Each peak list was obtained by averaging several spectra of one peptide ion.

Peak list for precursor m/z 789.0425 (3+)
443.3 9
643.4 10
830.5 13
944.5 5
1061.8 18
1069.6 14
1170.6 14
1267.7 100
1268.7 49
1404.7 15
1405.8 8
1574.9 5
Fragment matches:
ion	m/z
y9	1069.6
y10	1170.6
y11	1267.7
y12	1404.7
y14	1574.9
y19++	1061.8
b8-H2O	830.5
b9-NH3	944.5
y11 isotope	1268.7
y12 isotope	1405.8
Proposed peptides:
1. QDFDATIGIHPTSAEEFVTMR, probability 90%
Formula: C103H157N27O35S
Share of listed intensity explained: 93%
Backbone bonds with an ion: 6 of 20
Stretches of unproven order: Q1-D2, F3-I7, G8-I9, S13-R21

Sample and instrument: The sample comes from Zea mays. Fragmentation technique: HCD. Fragment m/z values are accurate only to about 0.5.